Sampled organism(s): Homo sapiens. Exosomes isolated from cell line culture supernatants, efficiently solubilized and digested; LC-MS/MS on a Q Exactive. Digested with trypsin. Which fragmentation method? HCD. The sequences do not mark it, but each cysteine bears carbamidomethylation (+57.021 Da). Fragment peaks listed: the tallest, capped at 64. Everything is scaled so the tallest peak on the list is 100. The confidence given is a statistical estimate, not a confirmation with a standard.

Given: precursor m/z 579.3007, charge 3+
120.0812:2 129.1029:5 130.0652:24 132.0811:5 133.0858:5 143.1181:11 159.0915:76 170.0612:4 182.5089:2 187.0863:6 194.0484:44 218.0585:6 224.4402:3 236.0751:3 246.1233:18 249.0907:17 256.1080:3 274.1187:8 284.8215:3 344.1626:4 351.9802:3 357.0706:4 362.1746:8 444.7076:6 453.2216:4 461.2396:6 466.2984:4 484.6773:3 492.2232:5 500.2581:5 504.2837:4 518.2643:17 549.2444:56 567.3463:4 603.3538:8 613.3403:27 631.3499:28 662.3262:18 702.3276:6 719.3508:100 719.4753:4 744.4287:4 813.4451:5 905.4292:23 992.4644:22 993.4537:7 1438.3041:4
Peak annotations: y1-H2O = 129.10; imm W = 159.09; int GC = 218.06; int SW-CO = 246.12; b2 = 249.09; int SW-H2O = 256.11; int SW = 274.12; b3-H2O = 344.16; b3 = 362.17; y8-NH3 2+ = 444.71; y8 2+ = 453.22; b4 = 461.24; y4 = 492.22; b5-H2O = 500.26; b5 = 518.26; y5 = 549.24; b6-CH4SO = 567.35; a6 = 603.35; b6-H2O = 613.34; b6 = 631.35; y6 = 662.33; y7-NH3 = 702.33; y7 = 719.35; b7 = 744.43; y8 = 905.43; y9 = 992.46
Rank 1: M[+15.9949]TLVGIISWGLGCGQK
ID confidence: 99%
Other possibilities: none in contention
Modified residues: oxidation on M1
Chemical formula: C76H126N20O22S2
Calculated monoisotopic mass: 1734.8797 Da
Intensity explained: 76%
Backbone bonds with an ion: 11 of 15
Protein: Tissue-type plasminogen activator (PLAT, P00750)
Residues whose order the peaks leave open: M1-T2, C13-K16